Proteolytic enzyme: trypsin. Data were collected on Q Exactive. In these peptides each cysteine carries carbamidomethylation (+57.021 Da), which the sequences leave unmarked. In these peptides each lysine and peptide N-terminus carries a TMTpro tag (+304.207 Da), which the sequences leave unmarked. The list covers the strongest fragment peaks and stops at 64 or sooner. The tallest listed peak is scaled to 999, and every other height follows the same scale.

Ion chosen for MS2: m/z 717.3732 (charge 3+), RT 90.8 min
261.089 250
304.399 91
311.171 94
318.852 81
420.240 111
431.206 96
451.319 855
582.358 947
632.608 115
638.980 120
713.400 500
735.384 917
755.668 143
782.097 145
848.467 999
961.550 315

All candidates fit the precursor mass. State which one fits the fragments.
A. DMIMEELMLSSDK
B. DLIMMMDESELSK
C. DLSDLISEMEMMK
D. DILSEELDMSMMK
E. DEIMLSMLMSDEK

C (DLSDLISEMEMMK). Counting the matched b and y ions gives 2 for A, 2 for B, 7 for C, 4 for D and 2 for E.

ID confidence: 0.99
Assignments:
- 848.467: b5
- 582.358: y2
- 735.384: b4
- 451.319: y1
- 713.400: y3
- 961.550: b6
- 261.089: int. EM
- 420.240: b1